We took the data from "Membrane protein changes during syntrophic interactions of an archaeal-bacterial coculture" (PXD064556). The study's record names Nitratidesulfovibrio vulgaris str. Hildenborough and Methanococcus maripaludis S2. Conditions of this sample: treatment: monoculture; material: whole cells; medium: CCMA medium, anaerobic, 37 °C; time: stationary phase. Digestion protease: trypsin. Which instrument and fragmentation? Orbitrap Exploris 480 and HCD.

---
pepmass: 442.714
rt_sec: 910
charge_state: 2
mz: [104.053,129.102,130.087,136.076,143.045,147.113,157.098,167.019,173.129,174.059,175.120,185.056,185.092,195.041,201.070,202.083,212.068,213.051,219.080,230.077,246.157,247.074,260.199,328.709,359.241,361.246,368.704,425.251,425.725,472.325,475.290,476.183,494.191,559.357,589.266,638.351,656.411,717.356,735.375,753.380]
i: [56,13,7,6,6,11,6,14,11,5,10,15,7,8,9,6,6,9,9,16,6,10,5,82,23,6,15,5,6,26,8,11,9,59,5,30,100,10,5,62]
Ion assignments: {"y1 +K": 147.113, "y2 +I": 260.199, "y3 +T": 361.246, "y4 +N": 475.290, "y5 +Y": 638.351, "y6 +D": 753.380, "b2 +MD": 247.074, "y1-H2O": 129.102, "y1-NH3": 130.087, "y6-H2O": 735.375, "a2": 219.080, "DYNT internal": 494.191, "imm(M)": 104.053, "imm(Y)": 136.076}
Peptide: MDYNTIK
Est. probability: 99%
Modifications: none; Molecular formula: C38H61N9O13S; Calculated mass: 883.4110 Da; Share of listed intensity explained: 33%; Precursor neutral mass: 883.413 Da